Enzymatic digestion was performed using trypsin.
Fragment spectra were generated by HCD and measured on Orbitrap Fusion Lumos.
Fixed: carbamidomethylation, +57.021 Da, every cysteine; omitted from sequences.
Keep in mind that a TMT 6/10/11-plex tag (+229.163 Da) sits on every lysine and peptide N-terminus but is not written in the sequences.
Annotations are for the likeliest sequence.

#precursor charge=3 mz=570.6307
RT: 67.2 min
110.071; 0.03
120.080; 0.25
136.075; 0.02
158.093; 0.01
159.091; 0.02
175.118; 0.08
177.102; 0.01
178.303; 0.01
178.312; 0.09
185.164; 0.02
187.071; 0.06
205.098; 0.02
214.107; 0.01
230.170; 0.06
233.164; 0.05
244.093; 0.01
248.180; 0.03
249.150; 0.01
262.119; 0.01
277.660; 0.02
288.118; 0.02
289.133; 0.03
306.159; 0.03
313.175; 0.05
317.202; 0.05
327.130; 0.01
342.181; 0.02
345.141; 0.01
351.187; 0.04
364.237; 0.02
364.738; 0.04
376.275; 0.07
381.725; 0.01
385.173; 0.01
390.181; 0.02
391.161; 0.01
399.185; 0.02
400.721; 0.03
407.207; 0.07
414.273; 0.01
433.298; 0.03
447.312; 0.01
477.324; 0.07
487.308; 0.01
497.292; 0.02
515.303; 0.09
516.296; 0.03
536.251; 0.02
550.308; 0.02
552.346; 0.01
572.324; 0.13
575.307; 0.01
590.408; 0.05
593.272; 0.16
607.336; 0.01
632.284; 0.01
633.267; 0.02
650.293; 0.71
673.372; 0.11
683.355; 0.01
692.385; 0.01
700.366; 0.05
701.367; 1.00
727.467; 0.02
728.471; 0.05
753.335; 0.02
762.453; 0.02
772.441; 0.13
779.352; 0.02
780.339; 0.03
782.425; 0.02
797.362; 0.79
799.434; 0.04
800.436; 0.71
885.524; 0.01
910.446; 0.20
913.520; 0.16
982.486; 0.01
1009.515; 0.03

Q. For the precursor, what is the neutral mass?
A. That works out to 1708.870 Da: (m/z − 1.00728) × 3.

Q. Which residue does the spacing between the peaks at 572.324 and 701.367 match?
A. The interval measures 129.043 and matches glutamate (E), residue mass 129.043.

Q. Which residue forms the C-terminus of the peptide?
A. Arginine, symbol R.

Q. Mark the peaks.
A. 175.118 [y1+], 306.159 [y2+], 407.207 [y3+], 536.251 [y4+], 593.272 [y5+], 650.293 [y6+], 797.362 [y7+], 399.185 [y7++], 910.446 [y8+], 1009.515 [y9+], 317.202 [b1+], 515.303 [b3+], 572.324 [b4+], 701.367 [b5+], 800.436 [b6+], 913.520 [b7+], 158.093 [y1-NH3+], 289.133 [y2-NH3+], 390.181 [y3-NH3+], 632.284 [y6-H2O+], 633.267 [y6-NH3+], 779.352 [y7-H2O+], 780.339 [y7-NH3+], 497.292 [b3-H2O+], 683.355 [b5-H2O+], 782.425 [b6-H2O+], 487.308 [a3+], 673.372 [a5+], 772.441 [a6+], 885.524 [a7+], 177.102 [internal FG-CO], 187.071 [internal GE], 205.098 [internal FG], 244.093 [internal GGE], 262.119 [internal FGG], 288.118 [internal TGE], 345.141 [internal GGET], 385.173 [internal PTGE], 391.161 [internal FGGE], 120.080 [imm. F], 230.170 [cleaved tag]

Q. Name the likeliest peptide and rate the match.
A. SPTGEVIFGGETMR
Confidence: 99%

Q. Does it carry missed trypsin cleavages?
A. No missed sites.

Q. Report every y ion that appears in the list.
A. y1, y2, y3, y4, y5, y6, y7, y8 and y9.

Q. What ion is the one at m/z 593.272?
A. The peak at m/z 593.272 is the ion y5+, which here means the last 5 residues (GETMR), charge 1+.

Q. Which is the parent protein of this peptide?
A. Photosystem II CP43 reaction center protein (psbC, P56778), residues 344 to 357.